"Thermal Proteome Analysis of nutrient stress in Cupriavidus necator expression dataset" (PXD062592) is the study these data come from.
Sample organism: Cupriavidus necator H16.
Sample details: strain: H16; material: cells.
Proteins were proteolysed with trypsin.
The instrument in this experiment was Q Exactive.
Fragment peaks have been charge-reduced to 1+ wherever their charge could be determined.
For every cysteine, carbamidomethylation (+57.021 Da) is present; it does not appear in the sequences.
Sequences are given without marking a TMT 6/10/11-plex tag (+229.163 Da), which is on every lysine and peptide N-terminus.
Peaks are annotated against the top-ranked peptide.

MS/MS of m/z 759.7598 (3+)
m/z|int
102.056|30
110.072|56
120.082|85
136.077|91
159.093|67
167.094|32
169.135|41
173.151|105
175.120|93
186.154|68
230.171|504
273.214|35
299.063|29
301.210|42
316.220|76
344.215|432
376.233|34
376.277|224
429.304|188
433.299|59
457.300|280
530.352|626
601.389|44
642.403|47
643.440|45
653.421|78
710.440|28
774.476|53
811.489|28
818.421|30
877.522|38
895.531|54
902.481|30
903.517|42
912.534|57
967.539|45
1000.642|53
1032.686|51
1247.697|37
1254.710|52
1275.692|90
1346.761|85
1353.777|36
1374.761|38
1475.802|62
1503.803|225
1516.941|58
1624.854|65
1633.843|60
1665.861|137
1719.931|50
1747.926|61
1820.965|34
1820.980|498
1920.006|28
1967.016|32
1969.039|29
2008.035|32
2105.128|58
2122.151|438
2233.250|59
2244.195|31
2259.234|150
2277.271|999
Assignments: no ion series assigned
Leading candidate: unknown
Observed mass: 2276.258 Da